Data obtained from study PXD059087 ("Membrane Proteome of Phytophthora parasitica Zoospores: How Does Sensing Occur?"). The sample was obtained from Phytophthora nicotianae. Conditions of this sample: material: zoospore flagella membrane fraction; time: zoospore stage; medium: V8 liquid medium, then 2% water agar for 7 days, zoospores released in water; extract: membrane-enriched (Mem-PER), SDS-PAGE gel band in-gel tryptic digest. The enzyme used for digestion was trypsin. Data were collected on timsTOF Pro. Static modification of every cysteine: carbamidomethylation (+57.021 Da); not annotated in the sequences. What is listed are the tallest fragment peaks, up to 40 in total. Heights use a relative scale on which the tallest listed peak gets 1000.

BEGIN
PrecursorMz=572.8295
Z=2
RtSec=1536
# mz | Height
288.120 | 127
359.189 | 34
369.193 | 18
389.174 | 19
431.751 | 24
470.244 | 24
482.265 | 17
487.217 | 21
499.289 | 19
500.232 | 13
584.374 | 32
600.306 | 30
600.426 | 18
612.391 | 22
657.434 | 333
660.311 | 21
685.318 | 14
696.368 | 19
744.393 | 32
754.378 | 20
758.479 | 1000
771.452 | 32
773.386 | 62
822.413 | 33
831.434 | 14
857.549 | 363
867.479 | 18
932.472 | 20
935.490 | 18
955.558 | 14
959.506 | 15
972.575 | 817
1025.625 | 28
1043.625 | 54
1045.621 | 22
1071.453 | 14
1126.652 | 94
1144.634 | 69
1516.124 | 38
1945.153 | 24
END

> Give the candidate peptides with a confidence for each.
  TADVTGNILLK [0.99]

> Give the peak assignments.
y7+	758.479
y9+	972.575
y8+	857.549
y6+	657.434
b3+	288.120
b8-H2O+	754.378
y9-NH3+	955.558

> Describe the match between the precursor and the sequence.
By calculation the m/z is 572.8322, which means an error of -4.8 ppm.

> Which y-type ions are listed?
y6, y7, y8 and y9.